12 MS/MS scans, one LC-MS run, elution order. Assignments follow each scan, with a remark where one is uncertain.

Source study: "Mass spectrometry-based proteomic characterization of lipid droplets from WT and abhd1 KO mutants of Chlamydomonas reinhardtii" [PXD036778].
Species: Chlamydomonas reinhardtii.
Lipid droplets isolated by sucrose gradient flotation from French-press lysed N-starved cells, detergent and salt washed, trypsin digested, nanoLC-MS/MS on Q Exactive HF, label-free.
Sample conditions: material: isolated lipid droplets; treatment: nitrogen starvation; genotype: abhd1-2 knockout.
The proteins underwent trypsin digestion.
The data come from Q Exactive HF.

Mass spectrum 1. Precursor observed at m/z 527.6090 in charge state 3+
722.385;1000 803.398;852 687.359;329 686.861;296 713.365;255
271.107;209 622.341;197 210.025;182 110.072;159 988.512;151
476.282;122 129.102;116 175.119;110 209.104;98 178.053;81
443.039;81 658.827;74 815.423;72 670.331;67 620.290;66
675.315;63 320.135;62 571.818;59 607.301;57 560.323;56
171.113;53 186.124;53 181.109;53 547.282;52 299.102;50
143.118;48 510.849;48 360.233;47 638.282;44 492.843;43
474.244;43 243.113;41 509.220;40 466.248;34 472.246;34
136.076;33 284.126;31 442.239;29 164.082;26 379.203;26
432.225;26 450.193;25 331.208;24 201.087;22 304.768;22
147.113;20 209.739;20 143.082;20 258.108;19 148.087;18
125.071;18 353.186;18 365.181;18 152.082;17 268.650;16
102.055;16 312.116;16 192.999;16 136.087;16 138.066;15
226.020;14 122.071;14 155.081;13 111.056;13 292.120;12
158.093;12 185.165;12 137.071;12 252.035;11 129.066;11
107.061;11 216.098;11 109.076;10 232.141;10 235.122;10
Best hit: HAETLGAGRPDSTLR (strong, 90%)
Mods: none
Calculated mass: 1579.8067 Da
Precursor error: -0.9 ppm
Matched intensity: 44%
From protein: Peroxin/Ferlin domain-containing protein (CHLRE_17g728250v5, A0A2K3CQS6)
Precursor neutral mass: 1579.805 Da
Residues the ladder does not order: L5-D11, S12-L14
Labelled peaks: [(175.12, "y1+"), (476.28, "y4+"), (571.82, "y11++"), (622.34, "y12++"), (686.86, "y13++"), (722.39, "y14++"), (209.10, "b2+"), (158.09, "y1-NH3+"), (186.12, "y3-H2O++"), (442.24, "y8-H2O++"), (320.14, "b3-H2O+"), (181.11, "a2+"), (129.07, "int. GA"), (143.12, "int. LG-CO"), (171.11, "int. LG"), (201.09, "int. AE"), (102.06, "immonium E"), (110.07, "immonium H"), (687.36, "y13++ isotope")]

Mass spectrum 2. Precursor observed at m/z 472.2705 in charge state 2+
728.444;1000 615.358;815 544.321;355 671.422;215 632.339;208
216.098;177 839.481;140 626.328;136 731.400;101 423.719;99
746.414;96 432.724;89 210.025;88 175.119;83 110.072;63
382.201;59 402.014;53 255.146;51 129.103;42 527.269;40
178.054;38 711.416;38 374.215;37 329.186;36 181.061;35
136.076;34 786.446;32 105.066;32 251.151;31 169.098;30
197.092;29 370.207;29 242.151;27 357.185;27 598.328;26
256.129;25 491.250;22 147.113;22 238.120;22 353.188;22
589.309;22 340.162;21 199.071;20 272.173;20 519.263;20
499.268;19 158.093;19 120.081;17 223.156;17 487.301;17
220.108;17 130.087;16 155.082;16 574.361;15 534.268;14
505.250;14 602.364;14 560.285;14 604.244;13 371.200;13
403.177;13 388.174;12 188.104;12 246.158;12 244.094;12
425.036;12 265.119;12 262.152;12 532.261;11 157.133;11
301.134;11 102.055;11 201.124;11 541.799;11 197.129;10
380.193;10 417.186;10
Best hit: SQLQQLAR (moderate, 70%)
Precursor neutral mass: 942.526 Da
Labelled peaks: [(175.12, "y1+"), (246.16, "y2+"), (487.30, "y4+"), (615.36, "y5+"), (728.44, "y6+"), (216.10, "b2+"), (329.19, "b3+"), (158.09, "y1-NH3+"), (598.33, "y5-NH3+"), (711.42, "y6-NH3+"), (839.48, "y7-NH3+"), (199.07, "b2-NH3+"), (188.10, "a2+"), (242.15, "int. QL"), (370.21, "int. QLQ")]

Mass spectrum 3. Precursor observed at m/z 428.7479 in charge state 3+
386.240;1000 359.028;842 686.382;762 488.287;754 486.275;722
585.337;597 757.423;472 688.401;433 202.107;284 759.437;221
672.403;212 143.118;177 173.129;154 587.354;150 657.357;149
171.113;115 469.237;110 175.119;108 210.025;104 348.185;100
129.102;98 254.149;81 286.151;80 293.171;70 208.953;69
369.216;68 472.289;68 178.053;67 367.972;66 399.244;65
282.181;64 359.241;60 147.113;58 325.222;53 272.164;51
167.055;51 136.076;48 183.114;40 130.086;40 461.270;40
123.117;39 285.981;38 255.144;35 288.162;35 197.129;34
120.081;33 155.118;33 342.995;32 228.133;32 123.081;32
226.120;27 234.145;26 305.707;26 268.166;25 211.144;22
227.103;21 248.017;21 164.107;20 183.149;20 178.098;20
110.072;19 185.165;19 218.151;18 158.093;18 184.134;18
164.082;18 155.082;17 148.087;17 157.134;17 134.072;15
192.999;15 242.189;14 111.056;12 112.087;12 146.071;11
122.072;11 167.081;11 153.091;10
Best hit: no confident match
Precursor neutral mass: 1283.222 Da
Several fragments fit a peptide of similar m/z: GLTPELAR (2+), giving b2+ 171.11, y1+ 175.12, y3+ 359.24, b4+ 369.22, y4+ 488.29, y5+ 585.34, y6+ 686.38

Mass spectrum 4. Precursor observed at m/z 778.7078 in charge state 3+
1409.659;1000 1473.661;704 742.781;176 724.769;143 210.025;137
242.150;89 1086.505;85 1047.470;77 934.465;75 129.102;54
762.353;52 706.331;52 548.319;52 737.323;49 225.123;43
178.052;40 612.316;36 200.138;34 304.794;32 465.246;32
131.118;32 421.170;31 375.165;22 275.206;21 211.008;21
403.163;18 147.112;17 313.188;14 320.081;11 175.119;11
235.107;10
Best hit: LQADSFAKPQYSSTM(ox)DC(cam)LKK (strong, 90%)
Mods: oxidation on M15 and carbamidomethylation on C17
Calculated mass: 2333.1032 Da
Precursor error: -0.7 ppm
Matched intensity: 66%
Precursor neutral mass: 2333.102 Da
Residues the ladder does not order: L1-Q2, D4-K8, P9-D16, C17-L18
Labelled peaks: [(147.11, "y1+"), (275.21, "y2+"), (548.32, "y4+"), (1473.66, "y12+"), (242.15, "b2+"), (313.19, "b3+"), (129.10, "y1-H2O+"), (934.47, "y8-CH4SO+"), (1409.66, "y12-CH4SO+"), (225.12, "b2-NH3+"), (421.17, "int. ADSF")]

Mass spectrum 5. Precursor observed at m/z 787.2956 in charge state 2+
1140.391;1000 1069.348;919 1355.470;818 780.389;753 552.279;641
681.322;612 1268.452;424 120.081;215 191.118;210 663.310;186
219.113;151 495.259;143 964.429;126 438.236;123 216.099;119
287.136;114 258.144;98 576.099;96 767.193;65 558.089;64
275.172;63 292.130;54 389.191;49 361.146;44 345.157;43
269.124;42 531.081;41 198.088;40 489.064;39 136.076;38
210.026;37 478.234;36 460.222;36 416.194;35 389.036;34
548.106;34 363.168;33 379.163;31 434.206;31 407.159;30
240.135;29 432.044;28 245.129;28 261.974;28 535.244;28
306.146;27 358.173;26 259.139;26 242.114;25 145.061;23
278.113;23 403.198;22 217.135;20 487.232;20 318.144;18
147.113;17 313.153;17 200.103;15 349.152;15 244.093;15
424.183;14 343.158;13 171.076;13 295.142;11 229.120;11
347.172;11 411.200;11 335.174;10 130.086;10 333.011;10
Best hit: unknown
Precursor neutral mass: 1572.577 Da

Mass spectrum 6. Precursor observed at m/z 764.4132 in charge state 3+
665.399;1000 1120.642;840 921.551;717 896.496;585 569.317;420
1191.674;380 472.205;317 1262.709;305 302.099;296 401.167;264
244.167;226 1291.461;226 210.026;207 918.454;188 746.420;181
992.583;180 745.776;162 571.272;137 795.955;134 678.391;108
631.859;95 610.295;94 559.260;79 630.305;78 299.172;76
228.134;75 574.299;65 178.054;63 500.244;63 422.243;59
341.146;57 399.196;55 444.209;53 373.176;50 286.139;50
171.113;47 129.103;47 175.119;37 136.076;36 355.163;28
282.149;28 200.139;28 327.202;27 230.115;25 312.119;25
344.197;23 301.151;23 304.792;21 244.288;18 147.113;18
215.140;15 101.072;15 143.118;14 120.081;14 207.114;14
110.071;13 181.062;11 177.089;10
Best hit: no confident match
Precursor neutral mass: 2290.218 Da

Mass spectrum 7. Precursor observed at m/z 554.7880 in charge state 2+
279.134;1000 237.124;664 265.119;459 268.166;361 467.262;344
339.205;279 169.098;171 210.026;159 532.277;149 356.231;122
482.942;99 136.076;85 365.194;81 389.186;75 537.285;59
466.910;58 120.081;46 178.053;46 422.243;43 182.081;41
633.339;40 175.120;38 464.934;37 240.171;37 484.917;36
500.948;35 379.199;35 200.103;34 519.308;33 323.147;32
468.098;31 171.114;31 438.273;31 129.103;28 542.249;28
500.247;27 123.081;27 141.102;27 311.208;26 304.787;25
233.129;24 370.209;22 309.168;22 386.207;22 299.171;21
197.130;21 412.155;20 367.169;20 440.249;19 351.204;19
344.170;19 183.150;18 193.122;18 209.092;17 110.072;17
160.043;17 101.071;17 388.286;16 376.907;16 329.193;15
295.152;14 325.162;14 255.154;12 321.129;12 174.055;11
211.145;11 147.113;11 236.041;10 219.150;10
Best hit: unidentified
Precursor neutral mass: 1107.561 Da

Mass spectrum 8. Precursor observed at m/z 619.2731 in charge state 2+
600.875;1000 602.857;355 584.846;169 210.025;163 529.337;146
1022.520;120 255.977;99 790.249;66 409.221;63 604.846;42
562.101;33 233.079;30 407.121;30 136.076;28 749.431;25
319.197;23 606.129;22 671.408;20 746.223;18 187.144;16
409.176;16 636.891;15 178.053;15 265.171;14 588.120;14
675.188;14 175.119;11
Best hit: no peptide assigned
Precursor neutral mass: 1236.532 Da

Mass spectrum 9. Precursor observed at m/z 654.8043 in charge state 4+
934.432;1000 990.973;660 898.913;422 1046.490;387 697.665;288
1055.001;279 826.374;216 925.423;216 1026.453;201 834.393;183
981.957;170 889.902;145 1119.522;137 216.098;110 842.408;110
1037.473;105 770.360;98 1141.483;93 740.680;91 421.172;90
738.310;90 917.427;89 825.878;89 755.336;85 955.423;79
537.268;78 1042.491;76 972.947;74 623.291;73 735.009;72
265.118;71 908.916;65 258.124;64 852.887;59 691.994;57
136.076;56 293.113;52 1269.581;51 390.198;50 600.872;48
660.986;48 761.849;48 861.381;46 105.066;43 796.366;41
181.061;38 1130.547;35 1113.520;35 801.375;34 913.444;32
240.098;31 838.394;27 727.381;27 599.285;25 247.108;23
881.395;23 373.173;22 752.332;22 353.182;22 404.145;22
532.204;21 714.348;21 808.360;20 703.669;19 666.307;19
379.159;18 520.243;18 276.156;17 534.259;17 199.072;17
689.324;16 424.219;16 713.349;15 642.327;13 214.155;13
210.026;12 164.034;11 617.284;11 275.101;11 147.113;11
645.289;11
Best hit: no confident match
Precursor neutral mass: 2615.188 Da

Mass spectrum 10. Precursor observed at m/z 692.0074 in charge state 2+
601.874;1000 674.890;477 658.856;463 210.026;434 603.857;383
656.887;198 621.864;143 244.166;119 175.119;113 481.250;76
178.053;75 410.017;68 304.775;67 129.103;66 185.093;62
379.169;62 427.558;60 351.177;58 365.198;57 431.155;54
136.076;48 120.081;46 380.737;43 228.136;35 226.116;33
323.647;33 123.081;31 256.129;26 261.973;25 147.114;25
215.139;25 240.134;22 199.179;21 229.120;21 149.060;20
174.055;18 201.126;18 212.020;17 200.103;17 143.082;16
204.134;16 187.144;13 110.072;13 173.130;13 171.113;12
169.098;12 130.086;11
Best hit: no reliable match
Precursor neutral mass: 1382.000 Da

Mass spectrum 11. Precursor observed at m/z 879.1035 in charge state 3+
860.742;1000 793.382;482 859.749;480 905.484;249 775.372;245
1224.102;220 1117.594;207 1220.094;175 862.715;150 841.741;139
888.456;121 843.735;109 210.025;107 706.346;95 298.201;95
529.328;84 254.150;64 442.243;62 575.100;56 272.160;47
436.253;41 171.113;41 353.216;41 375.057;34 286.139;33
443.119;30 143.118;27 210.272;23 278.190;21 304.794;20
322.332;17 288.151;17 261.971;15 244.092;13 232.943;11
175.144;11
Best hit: no peptide assigned
Precursor neutral mass: 2634.289 Da

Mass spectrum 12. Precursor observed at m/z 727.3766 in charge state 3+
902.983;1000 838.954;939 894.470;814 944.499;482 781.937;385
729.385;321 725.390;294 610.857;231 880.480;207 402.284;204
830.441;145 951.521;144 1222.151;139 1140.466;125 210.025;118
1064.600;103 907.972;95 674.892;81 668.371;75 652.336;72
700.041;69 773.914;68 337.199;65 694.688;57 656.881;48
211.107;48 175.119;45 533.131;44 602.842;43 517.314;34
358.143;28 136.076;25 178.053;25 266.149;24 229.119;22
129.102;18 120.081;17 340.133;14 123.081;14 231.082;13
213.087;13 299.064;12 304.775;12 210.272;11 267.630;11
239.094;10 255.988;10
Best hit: unidentified
Precursor neutral mass: 2179.108 Da